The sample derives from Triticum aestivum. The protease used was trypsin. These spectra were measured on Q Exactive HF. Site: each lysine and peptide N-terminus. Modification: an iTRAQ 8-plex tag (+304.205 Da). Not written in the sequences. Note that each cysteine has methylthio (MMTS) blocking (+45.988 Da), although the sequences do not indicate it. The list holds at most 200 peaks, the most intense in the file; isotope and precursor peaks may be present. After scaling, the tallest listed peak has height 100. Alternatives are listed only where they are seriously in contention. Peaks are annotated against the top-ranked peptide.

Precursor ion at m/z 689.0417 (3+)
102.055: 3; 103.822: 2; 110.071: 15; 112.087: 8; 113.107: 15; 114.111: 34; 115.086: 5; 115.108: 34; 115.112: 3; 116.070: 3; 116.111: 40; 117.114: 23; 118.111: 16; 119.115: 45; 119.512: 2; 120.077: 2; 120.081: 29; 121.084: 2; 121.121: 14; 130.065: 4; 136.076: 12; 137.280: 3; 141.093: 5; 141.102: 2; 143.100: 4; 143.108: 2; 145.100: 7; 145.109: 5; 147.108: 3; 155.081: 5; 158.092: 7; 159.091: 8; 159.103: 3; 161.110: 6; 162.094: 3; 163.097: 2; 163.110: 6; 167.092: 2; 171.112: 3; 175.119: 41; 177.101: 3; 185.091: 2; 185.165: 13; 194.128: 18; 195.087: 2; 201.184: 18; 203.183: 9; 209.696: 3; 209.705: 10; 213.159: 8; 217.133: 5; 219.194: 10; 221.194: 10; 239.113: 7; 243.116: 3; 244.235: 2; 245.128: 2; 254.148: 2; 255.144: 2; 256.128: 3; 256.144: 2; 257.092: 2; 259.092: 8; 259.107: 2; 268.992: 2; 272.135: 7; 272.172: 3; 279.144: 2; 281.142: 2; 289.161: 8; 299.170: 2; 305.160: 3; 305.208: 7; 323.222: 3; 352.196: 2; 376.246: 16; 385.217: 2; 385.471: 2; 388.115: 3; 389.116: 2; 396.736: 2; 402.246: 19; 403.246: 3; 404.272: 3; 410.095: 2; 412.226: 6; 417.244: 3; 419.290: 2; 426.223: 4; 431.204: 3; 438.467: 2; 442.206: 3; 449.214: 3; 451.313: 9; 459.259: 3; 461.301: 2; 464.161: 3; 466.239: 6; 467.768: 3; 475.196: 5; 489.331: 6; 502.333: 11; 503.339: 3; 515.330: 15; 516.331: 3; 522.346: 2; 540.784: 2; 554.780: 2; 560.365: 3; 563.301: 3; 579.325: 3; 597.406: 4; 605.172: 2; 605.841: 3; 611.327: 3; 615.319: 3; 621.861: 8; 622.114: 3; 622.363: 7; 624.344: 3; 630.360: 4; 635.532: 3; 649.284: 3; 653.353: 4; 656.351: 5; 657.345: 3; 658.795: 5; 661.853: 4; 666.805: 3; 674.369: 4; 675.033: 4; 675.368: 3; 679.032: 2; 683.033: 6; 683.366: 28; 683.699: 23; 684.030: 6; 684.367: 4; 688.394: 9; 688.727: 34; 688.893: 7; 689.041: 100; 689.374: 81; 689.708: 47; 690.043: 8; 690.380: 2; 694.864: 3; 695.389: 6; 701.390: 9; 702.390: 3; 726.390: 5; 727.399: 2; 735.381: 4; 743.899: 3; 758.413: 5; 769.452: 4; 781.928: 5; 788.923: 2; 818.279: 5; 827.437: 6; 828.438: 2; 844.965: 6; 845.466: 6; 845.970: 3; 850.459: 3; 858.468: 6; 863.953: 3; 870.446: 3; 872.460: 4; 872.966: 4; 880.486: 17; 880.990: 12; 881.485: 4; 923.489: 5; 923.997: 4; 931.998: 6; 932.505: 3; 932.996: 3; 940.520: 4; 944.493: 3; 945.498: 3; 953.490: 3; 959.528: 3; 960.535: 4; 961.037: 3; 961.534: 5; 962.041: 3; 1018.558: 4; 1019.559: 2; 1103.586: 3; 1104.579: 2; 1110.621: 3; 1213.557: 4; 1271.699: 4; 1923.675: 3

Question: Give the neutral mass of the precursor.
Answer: 2064.103 Da, from (m/z − 1.00728) × 3.

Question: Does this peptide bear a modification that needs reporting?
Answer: No, none to report.

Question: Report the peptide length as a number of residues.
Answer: 14 residues long.

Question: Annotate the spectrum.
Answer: [(175.119, "y1 +R"), (466.239, "y4 +SGF"), (579.325, "y5 +L"), (726.390, "y6 +F"), (827.437, "y7 +T"), (940.520, "y8 +L"), (1103.586, "y9 +Y"), (694.864, "y11++ +RE"), (417.244, "b4++"), (563.301, "b6++ +EY"), (743.899, "b9++ +LTF"), (872.460, "b12++ +LSG"), (158.092, "y1-NH3"), (305.160, "y2-NH3"), (449.214, "y4-NH3"), (923.489, "y8-NH3"), (945.498, "b5-NH3"), (554.780, "b6-NH3++"), (611.327, "b7-NH3++"), (661.853, "b8-NH3++"), (735.381, "b9-NH3++"), (863.953, "b12-NH3++"), (683.033, "p-H2O+++"), (683.366, "p-NH3+++"), (689.041, "p+++"), (102.055, "immonium E"), (112.087, "immonium R-NH3"), (136.076, "immonium Y"), (113.107, "reporter ion"), (114.111, "reporter ion"), (115.108, "reporter ion"), (115.112, "reporter ion"), (116.111, "reporter ion"), (117.114, "reporter ion"), (118.111, "reporter ion"), (119.115, "reporter ion"), (121.121, "reporter ion"), (683.699, "p-NH3+++ isotope"), (684.030, "p-NH3+++ 2nd isotope"), (684.367, "p-NH3+++ 3rd isotope"), (689.374, "p+++ isotope"), (689.708, "p+++ 2nd isotope"), (690.043, "p+++ 3rd isotope"), (727.399, "y6 isotope"), (828.438, "y7 isotope"), (872.966, "b12++ isotope")]

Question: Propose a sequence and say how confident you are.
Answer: RSEREYLTFLSGFR
Posterior probability: 99%

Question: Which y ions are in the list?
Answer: y1, y4, y5, y6, y7, y8, y9 and y11.

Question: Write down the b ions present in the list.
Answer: b4, b6, b9 and b12.

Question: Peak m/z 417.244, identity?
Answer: That's b4++ at m/z 417.244, in other words the first 4 residues (RSER), charge 2+.

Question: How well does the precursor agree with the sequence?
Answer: The mass error is -1.3 ppm, as the calculated m/z is 689.0426.